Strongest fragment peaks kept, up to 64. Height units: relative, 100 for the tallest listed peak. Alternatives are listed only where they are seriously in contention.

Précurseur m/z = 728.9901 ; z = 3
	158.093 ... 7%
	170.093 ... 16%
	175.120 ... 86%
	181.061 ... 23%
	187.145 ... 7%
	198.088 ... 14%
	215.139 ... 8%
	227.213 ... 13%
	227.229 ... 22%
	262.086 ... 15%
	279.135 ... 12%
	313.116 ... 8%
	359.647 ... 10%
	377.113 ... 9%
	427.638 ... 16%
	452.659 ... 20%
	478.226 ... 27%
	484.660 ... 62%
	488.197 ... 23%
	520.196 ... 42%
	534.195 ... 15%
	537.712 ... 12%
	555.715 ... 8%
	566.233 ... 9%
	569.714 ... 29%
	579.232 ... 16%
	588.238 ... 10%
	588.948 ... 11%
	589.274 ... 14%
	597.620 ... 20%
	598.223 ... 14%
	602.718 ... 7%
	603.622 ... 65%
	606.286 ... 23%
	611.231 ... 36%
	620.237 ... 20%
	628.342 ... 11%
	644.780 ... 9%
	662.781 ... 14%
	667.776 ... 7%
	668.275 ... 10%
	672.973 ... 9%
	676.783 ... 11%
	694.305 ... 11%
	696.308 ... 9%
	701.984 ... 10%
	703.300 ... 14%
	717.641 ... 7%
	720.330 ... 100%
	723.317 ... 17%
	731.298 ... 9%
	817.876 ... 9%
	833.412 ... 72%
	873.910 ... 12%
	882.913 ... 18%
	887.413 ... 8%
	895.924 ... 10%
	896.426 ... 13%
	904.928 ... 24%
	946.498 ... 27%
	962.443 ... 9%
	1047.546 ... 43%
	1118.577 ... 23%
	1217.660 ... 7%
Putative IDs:
1. NM(+15.99)DPLNDNVATLLNQSTDR, carrying a calcium ion in place of two protons (+37.947 Da) at an undetermined site (fairly high, 90%)
Source protein: Myosin-9 isoform X1 (myh9b, A0AC58J082) | Neutral mass: 2183.948 Da
What each peak is:
  158.093 y1-NH3
  175.120 y1
  187.145 int TL-CO
  198.088 b2-CH4SO
  215.139 int TL
  262.086 b2
  313.116 b3-CH4SO
  377.113 b3
  478.226 y4
  603.622 y16+++
  606.286 y5
  703.300 y6-NH3
  720.330 y6
  723.317 p-NH3+++
  833.412 y7
  895.924 y16-H2O++
  896.426 y16-H2O++ M+1
  904.928 y16++
  946.498 y8
  962.443 y17++
  1047.546 y9
  1118.577 y10
  1217.660 y11

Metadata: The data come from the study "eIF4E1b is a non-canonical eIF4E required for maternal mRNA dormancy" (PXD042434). In terms of species, the sample is from Danio rerio. The protease used was trypsin. Fragmentation: HCD.